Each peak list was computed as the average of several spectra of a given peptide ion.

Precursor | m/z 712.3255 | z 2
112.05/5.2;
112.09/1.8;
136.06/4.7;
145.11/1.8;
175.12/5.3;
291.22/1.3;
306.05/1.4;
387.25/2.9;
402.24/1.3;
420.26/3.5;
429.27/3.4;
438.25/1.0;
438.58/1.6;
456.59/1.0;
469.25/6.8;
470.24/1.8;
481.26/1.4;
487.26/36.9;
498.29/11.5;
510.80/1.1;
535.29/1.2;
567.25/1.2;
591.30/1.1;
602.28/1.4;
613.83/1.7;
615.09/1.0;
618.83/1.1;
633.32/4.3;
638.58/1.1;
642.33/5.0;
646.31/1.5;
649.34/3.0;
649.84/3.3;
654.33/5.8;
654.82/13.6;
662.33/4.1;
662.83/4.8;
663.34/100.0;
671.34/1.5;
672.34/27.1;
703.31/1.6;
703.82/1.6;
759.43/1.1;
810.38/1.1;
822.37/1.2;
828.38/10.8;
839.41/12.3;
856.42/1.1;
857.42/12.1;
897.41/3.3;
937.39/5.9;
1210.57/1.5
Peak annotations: 175.12 [y1 +R], 429.27 [b2 +[iTRAQ4plex]-QR], 759.43 [b5 +SRS], 567.25 [y4-H3PO4], 810.38 [y6-H3PO4], 897.41 [y7-H3PO4], 498.29 [b3-H2O], 663.34 [parent-H3PO4++], 703.31 [parent-H2O++], 703.82 [parent-NH3++], 112.09 [imm. R-NH3], 145.11 [intact tag]
Assignment: [iTRAQ4plex]-QRSRSS[Phospho]S[Phospho]RR
Estimated probability: 55%
Close rivals: [iTRAQ4plex]-QRS[Phospho]RSSS[Phospho]RR (prob. 10%); [iTRAQ4plex]-QRS[Phospho]RSS[Phospho]SRR (prob. 10%); [iTRAQ4plex]-QRSRS[Phospho]S[Phospho]SRR (prob. 10%)
Localization is not certain.
Species: Mus musculus

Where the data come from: Sample from Mus musculus. Frag. method: HCD.